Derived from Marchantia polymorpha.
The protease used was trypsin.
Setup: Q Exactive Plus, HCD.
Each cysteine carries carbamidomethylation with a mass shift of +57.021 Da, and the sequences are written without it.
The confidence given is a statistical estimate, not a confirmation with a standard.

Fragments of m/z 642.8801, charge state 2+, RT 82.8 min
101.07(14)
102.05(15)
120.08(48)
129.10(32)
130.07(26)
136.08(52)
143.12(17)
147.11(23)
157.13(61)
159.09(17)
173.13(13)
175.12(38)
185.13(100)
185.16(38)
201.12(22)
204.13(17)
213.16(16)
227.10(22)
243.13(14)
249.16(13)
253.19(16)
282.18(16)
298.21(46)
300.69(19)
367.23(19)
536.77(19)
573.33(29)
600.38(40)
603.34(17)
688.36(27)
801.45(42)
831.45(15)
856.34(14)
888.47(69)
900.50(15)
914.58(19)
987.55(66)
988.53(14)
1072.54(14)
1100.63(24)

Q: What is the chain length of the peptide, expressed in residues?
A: The peptide has 13 residues.

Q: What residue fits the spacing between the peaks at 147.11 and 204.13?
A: The interval measures 57.02 and matches glycine (G), residue mass 57.02.

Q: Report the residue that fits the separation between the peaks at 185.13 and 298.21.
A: The separation is 113.08, consistent with leucine or isoleucine (L/I) at residue mass 113.08.

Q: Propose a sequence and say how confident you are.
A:
1) AILSVLDGQLAGK, very high, 99%

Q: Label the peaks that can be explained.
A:
101.07  Q immonium
129.10  y(1)-H2O
147.11  y(1)
157.13  a(2)
173.13  int LS-CO
185.13  b(2)
185.16  int VL-CO
201.12  int LS
204.13  y(2)
213.16  int VL
298.21  b(3)
367.23  b(4)-H2O
573.33  y(6)
688.36  y(7)
801.45  y(8)
987.55  y(10)
1100.63  y(11)

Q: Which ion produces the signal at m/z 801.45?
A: m/z 801.45 = y(8); the last 8 residues (LDGQLAGK), charge 1+.

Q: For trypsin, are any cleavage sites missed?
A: No missed cleavages.

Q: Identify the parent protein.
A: Uncharacterized protein (Mp_1g02700, A0AAF6AKT8), residues 2049 to 2061 (not unique: other genes encoding it, 1).